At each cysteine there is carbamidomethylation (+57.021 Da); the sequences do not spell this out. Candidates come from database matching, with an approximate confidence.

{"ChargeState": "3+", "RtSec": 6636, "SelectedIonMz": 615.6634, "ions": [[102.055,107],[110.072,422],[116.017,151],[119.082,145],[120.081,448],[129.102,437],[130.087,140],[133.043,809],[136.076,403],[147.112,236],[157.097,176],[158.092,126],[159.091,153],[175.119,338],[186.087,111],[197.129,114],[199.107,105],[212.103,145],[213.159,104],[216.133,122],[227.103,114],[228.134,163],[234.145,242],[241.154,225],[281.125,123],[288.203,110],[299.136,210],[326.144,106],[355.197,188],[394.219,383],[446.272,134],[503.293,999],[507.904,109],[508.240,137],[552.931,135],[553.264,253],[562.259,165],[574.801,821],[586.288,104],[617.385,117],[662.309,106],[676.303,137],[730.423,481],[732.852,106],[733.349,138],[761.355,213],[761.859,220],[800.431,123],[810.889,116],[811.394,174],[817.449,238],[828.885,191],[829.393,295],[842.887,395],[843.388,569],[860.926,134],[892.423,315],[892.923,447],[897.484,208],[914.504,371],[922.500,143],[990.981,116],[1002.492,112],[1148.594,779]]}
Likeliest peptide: [Formyl]-VLNASAIPEGQFIDSKK - less likely
Marked peaks:
102.055	imm(E)
120.081	imm(F)
129.102	y1-H2O+
130.087	y1-NH3+
147.112	y1+
213.159	a2+
241.154	b2+
355.197	b3+
574.801	y10++
922.500	y8+
1148.594	y10+

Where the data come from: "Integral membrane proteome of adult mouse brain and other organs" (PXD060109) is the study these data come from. Organism of origin: Mus musculus. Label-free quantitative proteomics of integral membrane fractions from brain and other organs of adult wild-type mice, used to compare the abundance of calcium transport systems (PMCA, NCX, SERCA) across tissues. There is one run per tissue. Recorded for this sample: genotype: wild type; material: skeletal muscle; extract: integral membrane fraction (carbonate-extracted); time: adult. The protease here was trypsin.